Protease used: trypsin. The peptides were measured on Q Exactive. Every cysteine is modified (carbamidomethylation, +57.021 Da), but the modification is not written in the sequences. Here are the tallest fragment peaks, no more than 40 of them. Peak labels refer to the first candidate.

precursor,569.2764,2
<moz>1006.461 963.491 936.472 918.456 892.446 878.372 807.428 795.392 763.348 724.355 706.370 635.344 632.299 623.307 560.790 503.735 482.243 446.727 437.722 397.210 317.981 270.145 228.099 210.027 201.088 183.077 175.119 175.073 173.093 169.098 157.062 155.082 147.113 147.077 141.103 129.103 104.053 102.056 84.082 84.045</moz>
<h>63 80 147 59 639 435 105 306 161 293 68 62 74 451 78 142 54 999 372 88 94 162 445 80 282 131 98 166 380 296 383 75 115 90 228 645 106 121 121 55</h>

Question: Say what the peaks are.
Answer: 147.11 = y1 +K, 397.21 = y3 +SY, 623.31 = y5 +PE, 724.36 = y6 +T, 795.39 = y7 +A, 892.45 = y8 +P, 446.73 = y8++, 963.49 = y9 +A, 482.24 = y9++, 175.07 = b2 +SS, 129.10 = y1-H2O, 437.72 = y8-H2O++, 157.06 = b2-H2O, 228.10 = b3-H2O, 147.08 = a2, 141.10 = int AP-CO, 155.08 = int AT-H2O, 169.10 = int AP, 173.09 = int AT, 270.15 = int PAT, 84.05 = imm E-H2O, 84.08 = imm K-NH3, 102.06 = imm E

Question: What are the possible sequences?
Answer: SSAPATPESYK
How sure: confident
Other contenders: none found
Likely interfering peptide: MKDMQEAER [z=2] - 175.12 = y1, 632.30 = y5, 763.35 = y6, 878.37 = y7, 1006.46 = y8